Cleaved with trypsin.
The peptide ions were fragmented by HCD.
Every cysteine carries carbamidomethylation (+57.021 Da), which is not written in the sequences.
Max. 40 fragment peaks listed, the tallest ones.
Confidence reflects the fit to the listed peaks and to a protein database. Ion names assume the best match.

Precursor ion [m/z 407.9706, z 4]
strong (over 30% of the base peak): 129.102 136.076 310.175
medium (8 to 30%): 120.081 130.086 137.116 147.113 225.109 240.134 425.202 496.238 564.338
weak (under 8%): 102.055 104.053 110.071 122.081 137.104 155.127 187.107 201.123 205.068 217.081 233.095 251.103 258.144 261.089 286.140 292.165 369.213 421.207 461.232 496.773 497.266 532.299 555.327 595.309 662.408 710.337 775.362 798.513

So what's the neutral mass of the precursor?
Neutral mass = 4 × (m/z − 1.00728) = 1627.853 Da.

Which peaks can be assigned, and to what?
102.055 (immonium E), 129.102 (y1-H2O+), 130.086 (y1-NH3+), 136.076 (immonium Y), 147.113 (y1+), 286.140 (int. DVA), 292.165 (y2-H2O+), 310.175 (y2+), 421.207 (int. EKY), 425.202 (y3+), 496.238 (y4+), 595.309 (y5+), 710.337 (y6+)

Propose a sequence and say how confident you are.
1. LKEKYEKDVADYK 99%

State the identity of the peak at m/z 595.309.
The annotation at m/z 595.309 is y5+, which stands for the last 5 residues (VADYK), charge 1+.

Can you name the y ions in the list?
y1, y2, y3, y4, y5 and y6.